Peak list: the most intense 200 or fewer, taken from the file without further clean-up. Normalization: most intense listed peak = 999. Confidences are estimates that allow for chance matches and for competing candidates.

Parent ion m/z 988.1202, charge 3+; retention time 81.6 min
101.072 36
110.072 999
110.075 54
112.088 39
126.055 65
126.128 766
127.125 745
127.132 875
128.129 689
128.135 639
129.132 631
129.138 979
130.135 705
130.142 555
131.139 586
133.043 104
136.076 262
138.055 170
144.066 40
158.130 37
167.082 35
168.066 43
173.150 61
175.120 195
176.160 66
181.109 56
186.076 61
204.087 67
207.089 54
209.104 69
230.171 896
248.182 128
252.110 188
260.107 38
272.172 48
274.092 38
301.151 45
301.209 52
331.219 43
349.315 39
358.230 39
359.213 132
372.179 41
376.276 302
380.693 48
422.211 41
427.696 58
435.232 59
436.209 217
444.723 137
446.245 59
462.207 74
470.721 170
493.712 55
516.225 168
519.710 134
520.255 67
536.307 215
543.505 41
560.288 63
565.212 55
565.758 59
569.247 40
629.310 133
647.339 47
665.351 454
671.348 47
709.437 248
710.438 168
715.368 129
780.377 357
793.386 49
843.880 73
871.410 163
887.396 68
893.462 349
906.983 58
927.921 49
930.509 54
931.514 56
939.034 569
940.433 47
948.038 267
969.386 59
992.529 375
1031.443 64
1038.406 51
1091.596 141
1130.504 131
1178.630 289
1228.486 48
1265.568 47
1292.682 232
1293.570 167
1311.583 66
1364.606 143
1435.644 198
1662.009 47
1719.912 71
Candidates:
- [+229.1629]-ESNS[+79.9663]NQC[+57.0215]VYAAHNSVVIDEC[+57.0215]K[+229.1629]: confident, 99%
PTMs: a TMT 6/10/11-plex tag on the N-terminus, phosphorylation on S4, carbamidomethylation on C7, carbamidomethylation on C20 and a TMT 6/10/11-plex tag on K21; Formula: C114[13C]8H195N32[15N]2O45PS2; Monoisotopic mass: 2961.3404 Da; Error: -0.5 ppm; Intensity explained: 75%; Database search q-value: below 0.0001; Observed mass: 2961.339 Da
Assigned peaks: 110.072 -> immonium H, 129.138 -> reporter, 230.171 -> tag ion, 127.132 -> reporter, 126.128 -> reporter, 127.125 -> reporter, 130.135 -> reporter, 128.129 -> reporter, 128.135 -> reporter, 129.132 -> reporter, 131.139 -> reporter, 130.142 -> reporter, 665.351 -> y3, 992.529 -> y6, 780.377 -> y4, 893.462 -> y5, 376.276 -> y1, 1178.630 -> y8, 136.076 -> immonium Y, 1292.682 -> y9, 536.307 -> y2, 1435.644 -> b11-H3PO4, 252.110 -> internal HN, 1293.570 -> b9-H3PO4, 871.410 -> b6-H3PO4, 1364.606 -> b10-H3PO4, 1091.596 -> y7, 629.310 -> b4-H3PO4, 359.213 -> b1, 1130.504 -> b8-H3PO4, 715.368 -> y10^2, 133.043 -> immonium C(cam), 843.880 -> b13-H3PO4^2, 209.104 -> internal AH, 887.396 -> b14-H3PO4^2, 1031.443 -> b7-H3PO4, 560.288 -> b3, 446.245 -> b2, 969.386 -> b6, 181.109 -> internal AH-CO, 1228.486 -> b8, 647.339 -> y3-H2O, 301.151 -> internal NSV, 331.219 -> a1, 260.107 -> internal C[+57.0215]V, 101.072 -> immonium Q

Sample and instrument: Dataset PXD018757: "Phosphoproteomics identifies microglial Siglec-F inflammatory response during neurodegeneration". Sample from Mus musculus. Conditions of this sample: method: TMT labelled, phosphopeptide enrichment, LC-MS/MS. Protein digestion was performed with trypsin. Acquired with HCD fragmentation.